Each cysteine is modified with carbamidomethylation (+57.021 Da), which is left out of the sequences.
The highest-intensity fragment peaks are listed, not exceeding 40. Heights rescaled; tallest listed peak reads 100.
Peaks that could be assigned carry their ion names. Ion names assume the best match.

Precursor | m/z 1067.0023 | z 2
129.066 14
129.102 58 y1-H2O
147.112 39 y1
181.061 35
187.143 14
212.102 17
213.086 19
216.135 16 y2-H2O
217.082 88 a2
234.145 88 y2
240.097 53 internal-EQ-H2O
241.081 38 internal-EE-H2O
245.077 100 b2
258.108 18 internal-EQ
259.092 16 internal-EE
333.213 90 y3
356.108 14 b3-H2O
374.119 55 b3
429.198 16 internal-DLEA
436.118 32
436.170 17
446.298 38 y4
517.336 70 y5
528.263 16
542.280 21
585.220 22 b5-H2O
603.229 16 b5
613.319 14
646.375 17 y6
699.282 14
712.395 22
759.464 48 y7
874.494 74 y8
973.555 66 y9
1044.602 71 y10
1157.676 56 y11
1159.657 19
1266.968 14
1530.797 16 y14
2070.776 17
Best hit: DEEQTDEELAVDLEALVSK
Reliability: near certain
Other candidates: none
Modifications: none
Calculated monoisotopic mass: 2132.0009 Da
Cleavages seen: 14 of 18
From protein: Dynein axonemal intermediate chain 2 (DNAI2, Q9GZS0)
Stretches of unproven order: D1-E2, Q4-T5, D6-E8

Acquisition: The specimen is from Homo sapiens. Protein cleavage by trypsin. The spectra were recorded with HCD fragmentation.